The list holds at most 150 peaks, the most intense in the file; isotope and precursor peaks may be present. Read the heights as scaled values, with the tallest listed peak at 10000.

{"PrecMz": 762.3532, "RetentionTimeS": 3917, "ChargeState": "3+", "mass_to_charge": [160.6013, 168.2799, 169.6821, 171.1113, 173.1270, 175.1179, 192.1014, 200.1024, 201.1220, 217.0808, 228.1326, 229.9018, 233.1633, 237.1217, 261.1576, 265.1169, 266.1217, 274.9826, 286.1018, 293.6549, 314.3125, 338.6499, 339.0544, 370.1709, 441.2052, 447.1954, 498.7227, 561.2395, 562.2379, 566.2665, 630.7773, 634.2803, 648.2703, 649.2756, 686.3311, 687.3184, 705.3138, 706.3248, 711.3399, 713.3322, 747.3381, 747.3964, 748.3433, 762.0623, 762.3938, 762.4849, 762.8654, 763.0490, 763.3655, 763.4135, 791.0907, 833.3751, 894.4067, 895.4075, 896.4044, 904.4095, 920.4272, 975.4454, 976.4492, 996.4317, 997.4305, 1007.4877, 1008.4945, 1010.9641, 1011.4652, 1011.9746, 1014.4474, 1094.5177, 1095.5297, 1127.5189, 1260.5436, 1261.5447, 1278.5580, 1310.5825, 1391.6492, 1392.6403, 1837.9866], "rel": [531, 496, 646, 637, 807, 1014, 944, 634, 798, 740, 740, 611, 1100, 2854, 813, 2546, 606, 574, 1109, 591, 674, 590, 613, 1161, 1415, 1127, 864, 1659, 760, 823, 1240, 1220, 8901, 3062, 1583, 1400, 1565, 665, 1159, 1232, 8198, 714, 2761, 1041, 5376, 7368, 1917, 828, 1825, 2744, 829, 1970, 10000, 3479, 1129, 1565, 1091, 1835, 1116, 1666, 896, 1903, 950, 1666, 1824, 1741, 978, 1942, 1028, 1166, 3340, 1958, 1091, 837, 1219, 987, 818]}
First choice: YTPSGQAGAAASESLFVSNH[Carbamidomethyl]AY
How sure: likely
Measured neutral mass: 2284.038 Da
Fragment assignments: {"173.1270": "internal SL-CO", "200.1024": "internal QA", "201.1220": "internal SL", "217.0808": "internal SE", "233.1633": "internal LF-CO", "237.1217": "a2", "261.1576": "internal LF", "265.1169": "b2", "266.1217": "internal H[Carbamidomethyl]A", "370.1709": "internal PSGQ", "441.2052": "internal PSGQA", "447.1954": "y3", "561.2395": "y4", "562.2379": "y4 isotope", "634.2803": "b6", "648.2703": "y5", "649.2756": "y5 isotope", "705.3138": "b7", "747.3381": "y6", "748.3433": "y6 isotope", "833.3751": "b9", "894.4067": "y7", "895.4075": "y7 isotope", "896.4044": "y7 2nd isotope", "904.4095": "b10", "975.4454": "b11", "976.4492": "b11 isotope", "1007.4877": "y8", "1008.4945": "y8 isotope", "1010.9641": "y20++", "1011.4652": "y20++ isotope", "1011.9746": "y20++ 2nd isotope", "1094.5177": "y9", "1095.5297": "y9 isotope", "1260.5436": "b14-H2O", "1261.5447": "b14-H2O isotope", "1278.5580": "b14", "1310.5825": "y11", "1391.6492": "b15"}

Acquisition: Organism: Homo sapiens. Protease used: trypsin. Acquisition: HCD on Orbitrap Fusion Lumos.